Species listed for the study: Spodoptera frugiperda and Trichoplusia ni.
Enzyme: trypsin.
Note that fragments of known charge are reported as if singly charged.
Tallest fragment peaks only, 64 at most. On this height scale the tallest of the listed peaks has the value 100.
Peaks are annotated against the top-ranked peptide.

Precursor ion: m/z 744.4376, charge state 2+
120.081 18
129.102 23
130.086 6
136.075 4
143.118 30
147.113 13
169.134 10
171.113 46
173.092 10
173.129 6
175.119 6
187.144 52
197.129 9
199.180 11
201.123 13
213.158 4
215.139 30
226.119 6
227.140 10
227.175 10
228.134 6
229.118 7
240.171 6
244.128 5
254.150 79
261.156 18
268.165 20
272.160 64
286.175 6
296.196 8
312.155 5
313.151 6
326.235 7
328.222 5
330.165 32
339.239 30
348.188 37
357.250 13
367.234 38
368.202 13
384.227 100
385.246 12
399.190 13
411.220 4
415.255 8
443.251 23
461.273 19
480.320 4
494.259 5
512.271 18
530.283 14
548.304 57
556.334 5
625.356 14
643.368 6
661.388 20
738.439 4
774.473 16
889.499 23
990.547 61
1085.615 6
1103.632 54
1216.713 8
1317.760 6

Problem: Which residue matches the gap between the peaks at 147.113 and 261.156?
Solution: The two peaks differ by 114.043; this matches asparagine (N), residue mass 114.043.

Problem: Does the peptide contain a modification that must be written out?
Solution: No modification to report.

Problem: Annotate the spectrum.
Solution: y1 at 147.113 | y2 at 261.156 | y3 at 348.188 | y4 at 461.273 | y5 at 548.304 | y6 at 661.388 | y7 at 774.473 | y8 at 889.499 | y9 at 990.547 | y10 at 1103.632 | y11 at 1216.713 | y12 at 1317.760 | b2 at 171.113 | b3 at 272.160 | b4 at 385.246 | y1-H2O at 129.102 | y1-NH3 at 130.086 | y2-NH3 at 244.128 | y10-H2O at 1085.615 | b3-H2O at 254.150 | b4-H2O at 367.234 | b5-H2O at 480.320 | a2 at 143.118 | a4 at 357.250 | AT internal at 173.092 | IS-CO internal at 173.129 | TI-CO internal at 187.144 | TI-H2O internal at 197.129 | II-CO internal at 199.180 | IS internal at 201.123 | TI internal at 215.139 | II internal at 227.175 | DL internal at 229.118 | ATI-H2O internal at 268.165 | ATI internal at 286.175 | ITD-H2O internal at 312.155 | TII internal at 328.222 | ITD internal at 330.165 | IITD internal at 443.251

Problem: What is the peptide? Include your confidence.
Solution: VATIITDLISLSNK
Reliability: 99%